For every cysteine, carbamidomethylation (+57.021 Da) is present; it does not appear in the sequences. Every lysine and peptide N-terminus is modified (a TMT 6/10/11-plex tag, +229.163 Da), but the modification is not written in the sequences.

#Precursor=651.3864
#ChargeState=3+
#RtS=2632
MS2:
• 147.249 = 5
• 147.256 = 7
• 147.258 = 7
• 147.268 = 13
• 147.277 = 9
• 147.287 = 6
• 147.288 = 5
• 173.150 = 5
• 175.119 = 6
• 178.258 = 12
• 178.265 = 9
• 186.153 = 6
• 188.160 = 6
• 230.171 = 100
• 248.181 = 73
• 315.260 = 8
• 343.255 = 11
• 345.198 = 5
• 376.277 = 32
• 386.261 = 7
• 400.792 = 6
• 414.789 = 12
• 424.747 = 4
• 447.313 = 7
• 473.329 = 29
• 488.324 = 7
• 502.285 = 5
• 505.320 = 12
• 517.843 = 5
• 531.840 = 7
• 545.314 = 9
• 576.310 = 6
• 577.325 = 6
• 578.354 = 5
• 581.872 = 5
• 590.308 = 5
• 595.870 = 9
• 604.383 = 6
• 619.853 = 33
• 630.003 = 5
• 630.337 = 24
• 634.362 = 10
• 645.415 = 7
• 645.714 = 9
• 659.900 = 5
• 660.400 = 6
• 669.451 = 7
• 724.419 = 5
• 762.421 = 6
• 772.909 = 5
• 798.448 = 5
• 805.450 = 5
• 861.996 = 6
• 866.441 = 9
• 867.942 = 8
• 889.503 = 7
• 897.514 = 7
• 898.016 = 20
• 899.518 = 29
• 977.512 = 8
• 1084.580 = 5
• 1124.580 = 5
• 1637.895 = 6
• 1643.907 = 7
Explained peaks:
230.171,intact tag
376.277,y1
414.789,b3++
505.320,y2
343.255,b1
634.362,y3
645.714,precursor-NH3+++
595.870,b6++
977.512,y6
315.260,a1
531.840,b5++
488.324,b4++
762.421,y4
660.400,b7++ M+1
659.900,b7++
724.419,b8++
805.450,y9++
1124.580,y7
Putative peptide: IKQFSQQEEK (99%)
Molecular formula: C79[13C]12H149N18[15N]3O25 | Calculated monoisotopic mass: 1951.1347 Da | Mass error: +1.4 ppm | Bonds covered: 8 of 9 | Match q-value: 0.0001 | Order taken from the database: K2-Q3

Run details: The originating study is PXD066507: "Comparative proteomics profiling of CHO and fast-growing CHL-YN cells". The sample derives from Cricetulus griseus. Sample details: tmt channels: CHO-K1-IgG cells, CHL-YN-IgG cells, lung tissue (triplicates); fraction: 24. Digestion: trypsin. Instrument used: Orbitrap Fusion Lumos. Fragmentation used: HCD.